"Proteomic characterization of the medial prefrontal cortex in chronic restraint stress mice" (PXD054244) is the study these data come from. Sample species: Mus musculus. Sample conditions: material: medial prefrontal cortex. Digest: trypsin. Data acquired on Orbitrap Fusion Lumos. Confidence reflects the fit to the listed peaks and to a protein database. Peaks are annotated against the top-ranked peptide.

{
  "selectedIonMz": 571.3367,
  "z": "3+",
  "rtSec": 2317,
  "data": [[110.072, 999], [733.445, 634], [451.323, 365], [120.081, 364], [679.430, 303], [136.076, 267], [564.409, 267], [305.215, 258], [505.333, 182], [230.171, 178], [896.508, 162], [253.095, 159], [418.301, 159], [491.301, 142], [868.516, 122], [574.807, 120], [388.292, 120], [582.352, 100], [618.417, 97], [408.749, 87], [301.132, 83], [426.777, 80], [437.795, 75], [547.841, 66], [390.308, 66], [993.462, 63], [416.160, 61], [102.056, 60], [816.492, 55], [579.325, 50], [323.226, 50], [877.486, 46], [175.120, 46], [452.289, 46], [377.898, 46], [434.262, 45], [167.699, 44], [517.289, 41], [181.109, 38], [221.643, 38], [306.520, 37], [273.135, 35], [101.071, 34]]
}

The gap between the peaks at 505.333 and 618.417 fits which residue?
A difference of 113.084 is observed; it matches leucine or isoleucine (L/I), residue mass 113.084.

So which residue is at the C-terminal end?
Lysine, K.

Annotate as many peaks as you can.
451.323  y(1) +K[+304.2071]
564.409  y(2) +I
679.430  y(3) +D
816.492  y(4) +H
408.749  y(4) 2+
418.301  b(1) +[+304.2071]-I
505.333  b(2) +S
618.417  b(3) +L
733.445  b(4) +D
896.508  b(5) +Y
517.289  b(6) 2+ +H
574.807  b(7) 2+ +D
390.308  a(1)
868.516  a(5)
253.095  int(HD)
273.135  int(YH-CO)
301.132  int(YH)
416.160  int(DYH)
110.072  imm. H
136.076  imm. Y
305.215  whole tag

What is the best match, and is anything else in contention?
#1 [+304.2071]-ISLDYHDIK[+304.2071] (firm, 99%)

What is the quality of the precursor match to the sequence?
A theoretical m/z of 571.3340 puts the error at +4.7 ppm.